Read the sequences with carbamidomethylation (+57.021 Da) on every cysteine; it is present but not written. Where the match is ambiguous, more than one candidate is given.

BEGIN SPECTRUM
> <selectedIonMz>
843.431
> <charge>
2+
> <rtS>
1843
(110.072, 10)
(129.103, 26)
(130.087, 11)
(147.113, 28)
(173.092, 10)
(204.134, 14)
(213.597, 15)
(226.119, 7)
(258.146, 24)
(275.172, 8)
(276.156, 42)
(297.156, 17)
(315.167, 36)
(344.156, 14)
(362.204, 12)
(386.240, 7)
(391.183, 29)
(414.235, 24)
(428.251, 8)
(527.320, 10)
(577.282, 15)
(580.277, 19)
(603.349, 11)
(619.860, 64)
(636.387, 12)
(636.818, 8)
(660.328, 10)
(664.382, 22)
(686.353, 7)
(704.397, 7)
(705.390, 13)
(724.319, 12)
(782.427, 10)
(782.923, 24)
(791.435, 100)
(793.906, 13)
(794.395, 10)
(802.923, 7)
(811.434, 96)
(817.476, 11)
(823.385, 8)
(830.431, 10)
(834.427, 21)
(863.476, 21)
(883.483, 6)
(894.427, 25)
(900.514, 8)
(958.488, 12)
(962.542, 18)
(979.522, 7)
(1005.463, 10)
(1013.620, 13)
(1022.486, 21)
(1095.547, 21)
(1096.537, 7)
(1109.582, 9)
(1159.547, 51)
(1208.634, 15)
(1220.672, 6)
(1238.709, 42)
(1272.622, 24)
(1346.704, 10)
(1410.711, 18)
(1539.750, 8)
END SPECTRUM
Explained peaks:
y1: 147.11
y2: 276.16
y3: 391.18
y5: 577.28
y6: 724.32
y7: 823.39
y8: 894.43
y9: 1022.49
y10: 1159.55
y10²⁺: 580.28
y11: 1272.62
y11²⁺: 636.82
y12²⁺: 686.35
b3: 315.17
b4: 414.24
b5: 527.32
b6: 664.38
b8: 863.48
b9: 962.54
b10: 1109.58
b13: 1410.71
b14: 1539.75
y1-H2O: 129.10
y1-NH3: 130.09
y2-H2O: 258.15
y8-CH4SO: 830.43
y9-CH4SO: 958.49
y9-NH3: 1005.46
y10-CH4SO: 1095.55
y11-CH4SO: 1208.63
b3-H2O: 297.16
b13-CH4SO: 1346.70
a4: 386.24
a6: 636.39
parent-CH4SO²⁺: 811.43
parent-H2O²⁺: 834.43
internal SQVL: 428.25
immonium H: 110.07
Putative peptide: VSQVLHQAVM[+15.9949]SVDEK (0.99)
Elemental formula: C71H120N20O25S
Calculated monoisotopic mass: 1684.8454 Da
Backbone bonds with an ion: 11 of 14
Organism: Danio rerio

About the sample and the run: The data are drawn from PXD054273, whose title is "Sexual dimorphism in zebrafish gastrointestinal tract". Derived from Danio rerio. Recorded for this sample: material: gastrointestinal tract. Digested with trypsin. Tandem mass spectra were obtained on Q Exactive HF by means of HCD fragmentation.